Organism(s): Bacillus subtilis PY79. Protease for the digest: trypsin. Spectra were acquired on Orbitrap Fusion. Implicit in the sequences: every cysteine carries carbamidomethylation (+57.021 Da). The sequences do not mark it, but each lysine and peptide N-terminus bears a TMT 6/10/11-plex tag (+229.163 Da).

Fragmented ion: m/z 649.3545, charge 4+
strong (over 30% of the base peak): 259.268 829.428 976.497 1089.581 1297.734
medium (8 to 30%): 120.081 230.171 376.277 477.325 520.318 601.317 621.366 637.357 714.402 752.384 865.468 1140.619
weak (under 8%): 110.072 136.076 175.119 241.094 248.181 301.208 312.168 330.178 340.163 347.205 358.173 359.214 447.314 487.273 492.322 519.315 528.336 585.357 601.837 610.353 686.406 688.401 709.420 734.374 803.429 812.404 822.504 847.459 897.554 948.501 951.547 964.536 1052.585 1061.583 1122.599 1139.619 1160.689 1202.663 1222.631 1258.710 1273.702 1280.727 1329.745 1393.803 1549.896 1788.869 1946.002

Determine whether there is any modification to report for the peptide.
None.

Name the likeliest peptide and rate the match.
* EQNIDFLLAVGGGSVIDCTK 99%

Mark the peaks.
120.081 imm(F), 230.171 cleaved tag, 359.214 b(1), 376.277 y(1), 477.325 y(2), 487.273 b(2), 601.317 b(3), 637.357 y(3), 686.406 a(4), 714.402 b(4), 734.374 y(4)-H2O, 752.384 y(4), 812.404 b(5)-NH3, 829.428 b(5), 847.459 y(5)-H2O, 865.468 y(5), 948.501 a(6), 964.536 y(6), 976.497 b(6), 1061.583 a(7), 1089.581 b(7), 1202.663 b(8), 1222.631 y(10), 1273.702 b(9)

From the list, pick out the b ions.
b1, b2, b3, b4, b5, b6, b7, b8 and b9.

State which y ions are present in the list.
y1, y2, y3, y4, y5, y6 and y10.

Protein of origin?
Probable NADH-dependent butanol dehydrogenase 1 (yugJ, O05239), residues 86 to 105.

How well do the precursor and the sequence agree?
The m/z calculates to 649.3530, so the error is +2.4 ppm.